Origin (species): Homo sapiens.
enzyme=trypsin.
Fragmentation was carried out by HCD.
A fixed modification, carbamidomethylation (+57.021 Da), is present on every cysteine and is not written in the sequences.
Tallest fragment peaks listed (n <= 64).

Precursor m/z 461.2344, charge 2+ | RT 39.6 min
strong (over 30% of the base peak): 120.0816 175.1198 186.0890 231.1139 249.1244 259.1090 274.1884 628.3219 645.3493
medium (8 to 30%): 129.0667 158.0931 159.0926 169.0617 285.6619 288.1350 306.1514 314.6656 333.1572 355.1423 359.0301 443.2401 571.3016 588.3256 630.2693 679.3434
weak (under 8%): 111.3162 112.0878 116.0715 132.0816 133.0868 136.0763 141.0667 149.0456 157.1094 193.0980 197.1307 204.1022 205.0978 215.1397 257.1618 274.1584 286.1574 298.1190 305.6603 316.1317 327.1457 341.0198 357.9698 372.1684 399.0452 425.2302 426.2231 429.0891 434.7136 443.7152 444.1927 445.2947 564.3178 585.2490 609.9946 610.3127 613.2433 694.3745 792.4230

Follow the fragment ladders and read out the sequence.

Precursor neutral mass is 920.454 Da (m/z 461.2344, charge state 2+).

y series from the C-terminal end, starting value H2O + H+ (19.018):
y1 175.1198: +156.1020 = R
y2 274.1884: +99.0686 = V
y4 588.3256: +314.1372 = a gap consistent with Q + W
y5 645.3493: +57.0237 = G
y6 792.4230: +147.0737 = F
From the last y ion up to MH+: 129.04 = E

From these steps alone: EFG[314.1372 Da]VR.

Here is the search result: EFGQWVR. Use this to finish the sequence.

314.1372 = QW (calculated 314.138)
Whole peptide: calculated 920.450 Da, measured 920.454.

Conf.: confident
Fragment annotation:
645.3493 → y5
175.1198 → y1
259.1090 → b2-H2O
274.1884 → y2
120.0816 → imm F
186.0890 → int. GQ
249.1244 → a2
628.3219 → y5-NH3
571.3016 → y4-NH3
333.1572 → int. FGQ
588.3256 → y4
443.2401 → y3-NH3
314.6656 → y5-NH3++
630.2693 → b5-H2O
159.0926 → imm W
158.0931 → y1-NH3
257.1618 → y2-NH3
286.1574 → y4-NH3++
372.1684 → int. GQW
792.4230 → y6
316.1317 → b3-H2O
444.1927 → b4-H2O
157.1094 → y1-H2O
205.0978 → int. FG
112.0878 → imm R-NH3